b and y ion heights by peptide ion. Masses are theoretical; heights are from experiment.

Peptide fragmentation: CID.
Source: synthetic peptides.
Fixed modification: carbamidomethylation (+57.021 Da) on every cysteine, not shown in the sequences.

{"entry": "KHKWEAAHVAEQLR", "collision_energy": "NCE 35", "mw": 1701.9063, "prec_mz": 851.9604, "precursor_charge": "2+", "msms": [[266.161, 6, "b2"], [394.256, 4, "b3"], [416.262, 7, "y3"], [426.738, 2, "y7²⁺"], [545.304, 11, "y4"], [562.296, 6, "y10²⁺"], [580.335, 6, "b4"], [616.341, 19, "y5"], [655.336, 6, "y11²⁺"], [709.378, 7, "b5"], [715.410, 15, "y6"], [719.383, 48, "y12²⁺"], [764.905, 7, "b13²⁺"], [780.415, 7, "b6"], [787.913, 100, "y13²⁺"], [923.506, 24, "y8"], [988.511, 9, "b8"], [994.543, 33, "y9"], [1087.580, 13, "b9"], [1123.585, 35, "y10"], [1158.617, 4, "b10"], [1287.659, 6, "b11"], [1309.665, 56, "y11"], [1437.760, 24, "y12"], [1528.802, 6, "b13"]]}

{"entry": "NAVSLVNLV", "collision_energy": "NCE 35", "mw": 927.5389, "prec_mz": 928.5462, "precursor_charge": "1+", "msms": [[485.272, 6, "b5"], [557.366, 2, "y5"], [584.340, 18, "b6"], [644.398, 7, "y6"], [698.383, 10, "b7"], [743.466, 2, "y7"], [811.467, 100, "b8"]]}

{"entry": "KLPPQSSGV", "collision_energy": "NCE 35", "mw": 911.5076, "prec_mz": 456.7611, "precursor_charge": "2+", "msms": [[175.108, 3, "y2"], [242.186, 41, "b2"], [262.140, 2, "y3"], [339.239, 6, "b3"], [349.172, 6, "y4"], [398.222, 5, "b8²⁺"], [564.350, 9, "b5"], [574.283, 16, "y6"], [651.382, 3, "b6"], [671.336, 100, "y7"], [738.414, 5, "b7"], [795.436, 4, "b8"]]}

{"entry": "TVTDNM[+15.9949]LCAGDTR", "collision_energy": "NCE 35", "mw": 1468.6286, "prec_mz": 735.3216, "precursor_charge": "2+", "msms": [[276.167, 17, "y2"], [302.171, 1, "b3"], [391.194, 3, "y3"], [417.198, 1, "b4"], [448.215, 13, "y4"], [519.252, 19, "y5"], [527.226, 7, "y9²⁺"], [531.241, 2, "b5"], [635.264, 100, "y11²⁺"], [678.276, 3, "b6"], [679.283, 30, "y6"], [684.798, 2, "y12²⁺"], [791.360, 5, "b7"], [792.367, 18, "y7"], [939.402, 7, "y8"], [951.391, 5, "b8"], [1022.428, 4, "b9"], [1053.445, 9, "y9"], [1079.450, 1, "b10"], [1168.472, 9, "y10"], [1194.477, 10, "b11"], [1269.520, 15, "y11"], [1295.524, 1, "b12"]]}

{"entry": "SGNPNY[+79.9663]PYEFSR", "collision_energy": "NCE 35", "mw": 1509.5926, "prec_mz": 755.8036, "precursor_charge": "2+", "msms": [[262.151, 1, "y2"], [409.219, 4, "y3"], [538.262, 1, "y4"], [626.755, 100, "y9²⁺"], [683.777, 14, "y10²⁺"], [701.325, 1, "y5"], [712.288, 1, "y11²⁺"], [713.229, 19, "b6"], [798.378, 34, "y6"], [1041.408, 6, "y7"], [1102.388, 3, "b9"], [1155.451, 2, "y8"], [1249.456, 1, "b10"], [1252.503, 7, "y9"]]}

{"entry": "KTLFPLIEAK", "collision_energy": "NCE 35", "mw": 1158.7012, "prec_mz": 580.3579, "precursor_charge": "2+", "msms": [[218.150, 22, "y2"], [230.150, 5, "b2"], [335.710, 2, "y6²⁺"], [343.234, 3, "b3"], [347.193, 5, "y3"], [409.245, 2, "y7²⁺"], [460.277, 5, "y4"], [490.302, 19, "b4"], [516.310, 5, "y9²⁺"], [573.361, 1, "y5"], [670.413, 60, "y6"], [700.439, 3, "b6"], [813.523, 9, "b7"], [817.482, 36, "y7"], [930.566, 47, "y8"], [942.566, 50, "b8"], [1013.603, 24, "b9"], [1031.614, 100, "y9"]]}